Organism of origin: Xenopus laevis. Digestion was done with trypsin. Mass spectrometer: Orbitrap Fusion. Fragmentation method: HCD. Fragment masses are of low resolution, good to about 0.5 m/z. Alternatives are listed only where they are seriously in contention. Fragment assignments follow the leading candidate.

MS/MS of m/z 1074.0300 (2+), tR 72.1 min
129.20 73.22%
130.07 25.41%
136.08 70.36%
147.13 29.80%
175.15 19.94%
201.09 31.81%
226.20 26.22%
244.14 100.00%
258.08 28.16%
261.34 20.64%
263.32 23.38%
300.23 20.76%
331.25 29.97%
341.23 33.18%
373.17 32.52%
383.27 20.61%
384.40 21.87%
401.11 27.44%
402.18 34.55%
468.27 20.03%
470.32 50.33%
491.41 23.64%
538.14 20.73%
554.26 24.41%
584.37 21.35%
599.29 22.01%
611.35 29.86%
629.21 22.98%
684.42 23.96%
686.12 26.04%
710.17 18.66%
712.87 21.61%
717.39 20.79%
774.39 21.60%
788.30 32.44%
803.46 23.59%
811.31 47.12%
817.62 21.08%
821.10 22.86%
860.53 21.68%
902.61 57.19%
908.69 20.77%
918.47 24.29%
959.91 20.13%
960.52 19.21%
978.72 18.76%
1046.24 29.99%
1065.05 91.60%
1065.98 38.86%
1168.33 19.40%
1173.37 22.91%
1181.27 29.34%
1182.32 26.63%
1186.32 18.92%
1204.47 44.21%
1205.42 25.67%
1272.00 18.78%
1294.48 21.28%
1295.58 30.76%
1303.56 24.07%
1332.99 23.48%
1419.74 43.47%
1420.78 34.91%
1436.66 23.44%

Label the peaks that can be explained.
{"y1": 147.13, "y3": 331.25, "y4": 402.18, "y6": 717.39, "y7": 788.30, "y10 2+": 538.14, "y11": 1204.47, "y13": 1419.74, "y15 2+": 817.62, "y17 2+": 902.61, "y18 2+": 959.91, "b4": 401.11, "b6": 629.21, "y1-H2O": 129.20, "b4-H2O": 383.27, "b6-H2O": 611.35, "a2": 201.09, "a4": 373.17, "b7-H2O or y13 2+": 710.17, "precursor-H2O 2+": 1065.05, "y11 isotope": 1205.42, "y13 isotope": 1420.78}

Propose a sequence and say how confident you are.
#1 EVDGLDVSKEGTEAWEAALK (prob. 0.99)

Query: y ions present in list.
y1, y3, y4, y6, y7, y10, y11, y13, y15, y17 and y18.